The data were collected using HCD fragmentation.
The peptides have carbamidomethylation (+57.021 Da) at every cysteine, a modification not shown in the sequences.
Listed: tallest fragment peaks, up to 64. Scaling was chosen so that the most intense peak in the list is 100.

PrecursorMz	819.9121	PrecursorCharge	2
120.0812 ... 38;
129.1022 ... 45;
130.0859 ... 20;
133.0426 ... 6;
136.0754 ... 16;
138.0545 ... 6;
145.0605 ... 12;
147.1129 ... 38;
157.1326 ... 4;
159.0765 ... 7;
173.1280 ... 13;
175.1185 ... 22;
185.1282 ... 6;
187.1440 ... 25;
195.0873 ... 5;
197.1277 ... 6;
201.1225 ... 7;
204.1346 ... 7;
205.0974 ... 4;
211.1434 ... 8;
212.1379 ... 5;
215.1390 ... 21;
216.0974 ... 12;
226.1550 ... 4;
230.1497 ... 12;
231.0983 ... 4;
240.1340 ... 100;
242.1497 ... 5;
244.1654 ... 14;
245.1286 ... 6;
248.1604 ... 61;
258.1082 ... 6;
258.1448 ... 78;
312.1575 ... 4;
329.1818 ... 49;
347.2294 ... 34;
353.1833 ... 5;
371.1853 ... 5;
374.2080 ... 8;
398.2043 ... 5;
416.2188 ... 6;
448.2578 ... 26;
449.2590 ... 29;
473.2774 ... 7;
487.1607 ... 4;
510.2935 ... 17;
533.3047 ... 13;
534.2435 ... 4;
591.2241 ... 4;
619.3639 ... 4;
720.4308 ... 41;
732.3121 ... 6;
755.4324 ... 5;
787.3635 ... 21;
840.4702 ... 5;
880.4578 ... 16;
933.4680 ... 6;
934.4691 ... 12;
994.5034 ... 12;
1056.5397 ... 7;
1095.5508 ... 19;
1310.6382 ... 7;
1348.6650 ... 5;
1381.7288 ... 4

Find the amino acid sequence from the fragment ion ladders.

Since the precursor at m/z 819.9121 has charge 2+, its neutral mass is 1637.810 Da.

We read the y series from the C-terminus, starting from water plus a proton (19.018):
y1 147.1129: +128.0951 = K
y2 248.1604: +101.0475 = T
y3 347.2294: +99.0690 = V
y4 510.2935: +163.0641 = Y
y6 720.4308: +210.1373 = tentatively L/I + P, order unknown
y7 880.4578: +160.0270 = C(+57.02)
y8 994.5034: +114.0456 = N
y9 1095.5508: +101.0474 = T
y11 1310.6382: +215.0874 = tentatively N + T, or Q + S, order unknown
Subtracting the last y ion from MH+: 328.18 = an unresolved gap

We read the b series from the N-terminus, starting from a proton (1.007):
b? 145.0605: +144.0532 = tentatively G + S, order unknown
b? 258.1448: +113.0843 = L/I
b? 329.1818: +71.0370 = A
b? 416.2188: +87.0370 = S

From b 416.2188, y 1095.5508 and the neutral mass: 128.05 = Q

Reading, N- to C-terminus: {144.0532}LASQTNC{210.1373}YVTK (unresolved stretches are given as masses). Mass does not tell L from I, so L stands for either.

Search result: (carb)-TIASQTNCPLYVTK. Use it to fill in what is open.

(carb)-T weighs 144.053, for the gap of 144.0532.
PL weighs 210.137, for the gap of 210.1373.
The whole peptide comes to 1637.808 Da, against 1637.810 measured.

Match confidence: 0.99
Fragment assignments:
b2-H2O+: 240.1340
b2+: 258.1448
y2+: 248.1604
b3+: 329.1818
y1-H2O+: 129.1022
y6+: 720.4308
y1+: 147.1129
y3+: 347.2294
y1-NH3+: 130.0859
y9+: 1095.5508
y4+: 510.2935
Y immonium: 136.0754
y7+: 880.4578
int(VT-CO): 173.1280
b1+: 145.0605
a2+: 230.1497
y8+: 994.5034
int(SQ): 216.0974
int(PLY): 374.2080
int(PL): 211.1434
y11+: 1310.6382
int(PLYV): 473.2774
int(VT): 201.1225
int(AS): 159.0765
int(IA): 185.1282
C(cam) immonium: 133.0426
b4+: 416.2188
b4-H2O+: 398.2043
int(IA-CO): 157.1326